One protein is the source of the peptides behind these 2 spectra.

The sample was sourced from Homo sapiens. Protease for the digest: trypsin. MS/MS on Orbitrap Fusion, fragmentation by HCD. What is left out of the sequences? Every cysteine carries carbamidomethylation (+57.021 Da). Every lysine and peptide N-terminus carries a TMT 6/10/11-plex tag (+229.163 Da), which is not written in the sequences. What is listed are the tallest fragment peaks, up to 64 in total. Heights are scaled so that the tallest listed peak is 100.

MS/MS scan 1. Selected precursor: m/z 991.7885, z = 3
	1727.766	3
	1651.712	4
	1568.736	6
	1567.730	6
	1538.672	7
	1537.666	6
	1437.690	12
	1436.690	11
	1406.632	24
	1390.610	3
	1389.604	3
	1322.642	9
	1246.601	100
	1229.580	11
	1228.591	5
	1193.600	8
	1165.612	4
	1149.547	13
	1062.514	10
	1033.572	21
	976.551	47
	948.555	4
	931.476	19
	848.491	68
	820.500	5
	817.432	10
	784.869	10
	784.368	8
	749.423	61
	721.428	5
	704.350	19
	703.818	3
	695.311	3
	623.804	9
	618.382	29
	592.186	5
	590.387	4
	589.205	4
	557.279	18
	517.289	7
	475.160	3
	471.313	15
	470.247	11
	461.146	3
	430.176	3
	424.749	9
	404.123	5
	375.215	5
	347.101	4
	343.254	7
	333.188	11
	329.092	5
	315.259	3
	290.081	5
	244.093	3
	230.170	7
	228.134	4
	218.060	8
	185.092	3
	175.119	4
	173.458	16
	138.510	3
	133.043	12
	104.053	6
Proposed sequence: LQFMVQGCENMCPSMNLFSHGTR
Certainty: 0.99
Peak assignments:
	1727.766	3 = b12
	1651.712	4 = y14
	1568.736	6 = b11+i
	1567.730	6 = b11
	1538.672	7 = y13+i
	1537.666	6 = y13
	1437.690	12 = b10+i
	1436.690	11 = b10
	1406.632	24 = y12
	1390.610	3 = y12-NH3+i
	1389.604	3 = y12-NH3
	1322.642	9 = b9
	1246.601	100 = y11
	1229.580	11 = y11-NH3
	1228.591	5 = y11-H2O
	1193.600	8 = b8
	1165.612	4 = a8
	1149.547	13 = y10
	1062.514	10 = y9
	1033.572	21 = b7
	976.551	47 = b6
	948.555	4 = a6
	931.476	19 = y8
	848.491	68 = b5
	820.500	5 = a5
	817.432	10 = y7
	784.869	10 = unassigned
	784.368	8 = unassigned
	749.423	61 = b4
	721.428	5 = a4
	704.350	19 = y6
	703.818	3 = y12²⁺
	695.311	3 = y12-NH3²⁺
	623.804	9 = y11²⁺
	618.382	29 = b3
	592.186	5 = unassigned
	590.387	4 = a3
	589.205	4 = unassigned
	557.279	18 = y5
	517.289	7 = unassigned
	475.160	3 = int QGCE
	471.313	15 = b2
	470.247	11 = y4
	461.146	3 = int GCEN
	430.176	3 = int PSMN
	424.749	9 = unassigned
	404.123	5 = int CEN
	375.215	5 = unassigned
	347.101	4 = int GCE
	343.254	7 = b1
	333.188	11 = y3
	329.092	5 = int GCE-H2O
	315.259	3 = a1
	290.081	5 = int CE
	244.093	3 = int EN
	230.170	7 = cleaved tag
	228.134	4 = int VQ
	218.060	8 = int GC
	185.092	3 = int PS
	175.119	4 = y1
	173.458	16 = unassigned
	138.510	3 = unassigned
	133.043	12 = imm(C(cam))
	104.053	6 = imm(M)

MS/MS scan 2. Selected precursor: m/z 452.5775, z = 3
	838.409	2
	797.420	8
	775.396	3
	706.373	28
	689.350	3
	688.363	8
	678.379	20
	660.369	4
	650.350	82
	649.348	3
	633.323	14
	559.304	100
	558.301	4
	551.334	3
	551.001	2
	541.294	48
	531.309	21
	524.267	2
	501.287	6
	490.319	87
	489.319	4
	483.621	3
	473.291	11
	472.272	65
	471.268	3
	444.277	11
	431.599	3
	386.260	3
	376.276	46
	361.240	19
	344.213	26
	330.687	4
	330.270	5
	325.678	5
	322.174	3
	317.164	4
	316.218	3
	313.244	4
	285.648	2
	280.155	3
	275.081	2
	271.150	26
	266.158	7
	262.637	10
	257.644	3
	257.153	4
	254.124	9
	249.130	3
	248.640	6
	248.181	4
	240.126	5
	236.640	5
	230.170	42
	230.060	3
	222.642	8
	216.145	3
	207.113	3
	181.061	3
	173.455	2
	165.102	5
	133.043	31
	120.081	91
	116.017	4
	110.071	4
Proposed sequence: NQSFCNK
Certainty: 0.99
Peak assignments:
	838.409	2 = unassigned
	797.420	8 = y4
	775.396	3 = unassigned
	706.373	28 = b4
	689.350	3 = b4-NH3
	688.363	8 = b4-H2O
	678.379	20 = a4
	660.369	4 = unassigned
	650.350	82 = y3
	649.348	3 = unassigned
	633.323	14 = y3-NH3
	559.304	100 = b3
	558.301	4 = unassigned
	551.334	3 = unassigned
	551.001	2 = unassigned
	541.294	48 = b3-H2O
	531.309	21 = a3
	524.267	2 = unassigned
	501.287	6 = unassigned
	490.319	87 = y2
	489.319	4 = unassigned
	483.621	3 = unassigned
	473.291	11 = y2-NH3
	472.272	65 = b2
	471.268	3 = unassigned
	444.277	11 = a2
	431.599	3 = unassigned
	386.260	3 = unassigned
	376.276	46 = y1
	361.240	19 = unassigned
	344.213	26 = b1
	330.687	4 = unassigned
	330.270	5 = unassigned
	325.678	5 = y3²⁺
	322.174	3 = unassigned
	317.164	4 = y3-NH3²⁺
	316.218	3 = a1
	313.244	4 = unassigned
	285.648	2 = unassigned
	280.155	3 = unassigned
	275.081	2 = int CN
	271.150	26 = unassigned
	266.158	7 = unassigned
	262.637	10 = unassigned
	257.644	3 = unassigned
	257.153	4 = unassigned
	254.124	9 = unassigned
	249.130	3 = unassigned
	248.640	6 = unassigned
	248.181	4 = unassigned
	240.126	5 = unassigned
	236.640	5 = unassigned
	230.170	42 = cleaved tag
	230.060	3 = unassigned
	222.642	8 = unassigned
	216.145	3 = unassigned
	207.113	3 = unassigned
	181.061	3 = unassigned
	173.455	2 = unassigned
	165.102	5 = unassigned
	133.043	31 = imm(C(cam))
	120.081	91 = imm(F)
	116.017	4 = unassigned
	110.071	4 = unassigned

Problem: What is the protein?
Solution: Acrosomal protein SP-10 (ACRV1, P26436).

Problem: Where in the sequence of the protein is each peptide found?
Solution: LQFMVQGCENMCPSMNLFSHGTR (228-250), NQSFCNK (258-264).

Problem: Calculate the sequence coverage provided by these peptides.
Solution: A total of 30 of 265 residues (11%).